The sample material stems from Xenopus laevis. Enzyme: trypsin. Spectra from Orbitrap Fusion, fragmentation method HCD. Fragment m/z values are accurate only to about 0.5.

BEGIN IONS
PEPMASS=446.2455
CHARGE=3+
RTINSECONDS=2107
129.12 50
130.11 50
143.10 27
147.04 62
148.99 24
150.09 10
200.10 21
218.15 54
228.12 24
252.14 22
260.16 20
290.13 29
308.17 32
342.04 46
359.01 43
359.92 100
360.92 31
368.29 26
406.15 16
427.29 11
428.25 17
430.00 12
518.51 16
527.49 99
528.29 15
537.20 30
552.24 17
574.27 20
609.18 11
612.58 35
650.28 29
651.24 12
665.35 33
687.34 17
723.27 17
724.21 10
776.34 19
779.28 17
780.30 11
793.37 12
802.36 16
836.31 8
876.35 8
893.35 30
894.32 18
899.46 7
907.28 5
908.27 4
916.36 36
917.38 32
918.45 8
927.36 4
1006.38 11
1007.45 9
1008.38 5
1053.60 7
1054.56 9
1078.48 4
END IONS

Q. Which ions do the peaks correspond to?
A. 147.04 = y1 +K, 218.15 = y2 +A, 574.27 = y5 +ENL, 687.34 = y6 +L, 802.36 = y7 +D, 916.36 = y8 +N, 1053.60 = y9 +H, 527.49 = y9++, 612.58 = y11++ +GI, 650.28 = b6, 1006.38 = b9 +LEN, 129.12 = y1-H2O, 200.10 = y2-H2O, 427.29 = y4-H2O, 428.25 = y4-NH3, 899.46 = y8-NH3, 143.10 = a2, 651.24 = b6 13C

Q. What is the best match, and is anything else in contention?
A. IGIHNDLENLAK [0.99]

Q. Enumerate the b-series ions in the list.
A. b6 and b9.

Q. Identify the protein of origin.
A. TRPM8 channel-associated factor homolog (LOC108711268, A0A1L8GZZ1), residues 296 to 307.

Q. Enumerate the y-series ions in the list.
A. y1, y2, y5, y6, y7, y8, y9 and y11.

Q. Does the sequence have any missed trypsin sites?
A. It has none.